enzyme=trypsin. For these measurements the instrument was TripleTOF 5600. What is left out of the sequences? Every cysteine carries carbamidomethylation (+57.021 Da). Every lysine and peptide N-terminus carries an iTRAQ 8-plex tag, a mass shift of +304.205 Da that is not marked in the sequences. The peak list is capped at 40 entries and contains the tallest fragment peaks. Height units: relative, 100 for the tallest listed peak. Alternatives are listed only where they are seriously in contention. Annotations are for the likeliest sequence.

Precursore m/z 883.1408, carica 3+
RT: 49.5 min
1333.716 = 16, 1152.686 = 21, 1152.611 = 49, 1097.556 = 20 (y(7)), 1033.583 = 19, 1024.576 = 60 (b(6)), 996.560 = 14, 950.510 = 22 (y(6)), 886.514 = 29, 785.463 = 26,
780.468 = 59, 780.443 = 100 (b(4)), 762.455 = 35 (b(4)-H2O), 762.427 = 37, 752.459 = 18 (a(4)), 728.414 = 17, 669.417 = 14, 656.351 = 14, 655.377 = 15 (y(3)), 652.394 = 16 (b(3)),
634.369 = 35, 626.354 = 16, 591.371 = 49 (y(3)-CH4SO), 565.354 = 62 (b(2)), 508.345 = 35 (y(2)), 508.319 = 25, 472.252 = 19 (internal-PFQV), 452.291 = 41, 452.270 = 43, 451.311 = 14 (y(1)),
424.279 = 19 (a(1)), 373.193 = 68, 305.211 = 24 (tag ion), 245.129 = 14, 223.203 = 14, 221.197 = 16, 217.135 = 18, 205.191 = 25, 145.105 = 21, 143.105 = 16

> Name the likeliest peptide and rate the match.
FLSQPFQVAEVFTGHM(ox)GK
Assignment confidence: 0.99
Not ruled out: -

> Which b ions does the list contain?
b2, b3, b4 and b6.

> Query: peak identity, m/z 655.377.
m/z 655.377, ion y(3), the last 3 residues (MGK), charge 1+.

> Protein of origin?
ATP synthase subunit beta (ATP5F1B, A0ABI7XJT4), residues 463 to 480; number of other genes with the same peptide: 1.